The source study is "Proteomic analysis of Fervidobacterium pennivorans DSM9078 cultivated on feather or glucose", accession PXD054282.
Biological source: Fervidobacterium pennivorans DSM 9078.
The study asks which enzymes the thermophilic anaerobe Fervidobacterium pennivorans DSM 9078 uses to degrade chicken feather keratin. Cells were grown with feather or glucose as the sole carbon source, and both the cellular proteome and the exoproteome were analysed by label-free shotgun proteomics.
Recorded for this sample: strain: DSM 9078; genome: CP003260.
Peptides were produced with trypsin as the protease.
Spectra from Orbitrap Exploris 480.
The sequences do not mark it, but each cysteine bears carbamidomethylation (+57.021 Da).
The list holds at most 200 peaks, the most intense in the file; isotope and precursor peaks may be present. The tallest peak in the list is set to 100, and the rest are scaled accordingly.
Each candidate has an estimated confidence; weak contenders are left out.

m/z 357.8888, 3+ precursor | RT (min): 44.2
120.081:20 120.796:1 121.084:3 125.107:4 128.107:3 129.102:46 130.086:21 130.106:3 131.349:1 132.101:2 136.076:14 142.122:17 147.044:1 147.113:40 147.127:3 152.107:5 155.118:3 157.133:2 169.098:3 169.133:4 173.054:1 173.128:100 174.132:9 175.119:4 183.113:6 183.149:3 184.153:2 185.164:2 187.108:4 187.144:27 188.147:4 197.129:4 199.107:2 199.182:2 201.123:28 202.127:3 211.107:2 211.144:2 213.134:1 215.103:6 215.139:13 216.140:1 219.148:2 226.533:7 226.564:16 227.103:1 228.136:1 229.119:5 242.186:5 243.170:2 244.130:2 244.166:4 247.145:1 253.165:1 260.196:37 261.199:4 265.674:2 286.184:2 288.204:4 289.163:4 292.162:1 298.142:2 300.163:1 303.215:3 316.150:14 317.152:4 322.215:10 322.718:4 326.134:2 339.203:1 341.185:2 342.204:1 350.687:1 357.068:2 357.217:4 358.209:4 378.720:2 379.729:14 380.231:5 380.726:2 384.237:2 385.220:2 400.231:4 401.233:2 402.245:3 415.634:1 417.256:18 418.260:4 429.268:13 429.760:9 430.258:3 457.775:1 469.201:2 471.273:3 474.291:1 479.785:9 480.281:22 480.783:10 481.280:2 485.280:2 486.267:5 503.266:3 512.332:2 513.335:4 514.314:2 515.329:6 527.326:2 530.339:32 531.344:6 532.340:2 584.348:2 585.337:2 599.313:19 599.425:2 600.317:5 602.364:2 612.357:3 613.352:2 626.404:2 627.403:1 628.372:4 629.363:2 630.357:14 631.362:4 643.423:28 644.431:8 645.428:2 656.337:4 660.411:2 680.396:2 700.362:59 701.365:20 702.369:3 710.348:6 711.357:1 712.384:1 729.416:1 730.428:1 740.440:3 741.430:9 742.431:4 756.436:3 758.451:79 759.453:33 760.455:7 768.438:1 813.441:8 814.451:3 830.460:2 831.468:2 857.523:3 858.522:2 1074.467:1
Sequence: ITVDLLNRK, 0.99
Chemical formula: C47H86N14O14
Organism: Fervidobacterium pennivorans
Observed mass: 1070.645 Da
Order not shown by the fragments: none
Identified fragments:
147.113,y1
303.215,y2
417.256,y3
530.339,y4
265.674,y4^2
643.423,y5
322.215,y5^2
758.451,y6
379.729,y6^2
857.523,y7
429.268,y7^2
479.785,y8^2
215.139,b2
129.102,y1-H2O
130.086,y1-NH3
286.184,y2-NH3
400.231,y3-NH3
512.332,y4-H2O
740.440,y6-H2O
741.430,y6-NH3
471.273,y8-NH3^2
197.129,b2-H2O
187.144,a2
316.150,int. TVD
342.204,int. DLL
384.237,int. LNR
130.106,y1-H2O iso1
188.147,a2 iso1
216.140,b2 iso1
317.152,int. TVD iso1
322.718,y5^2 iso1
380.231,y6^2 iso1
401.233,y3-NH3 iso1
418.260,y3 iso1
531.344,y4 iso1
644.431,y5 iso1
645.428,y5 iso2
742.431,y6-NH3 iso1
759.453,y6 iso1
760.455,y6 iso2
858.522,y7 iso1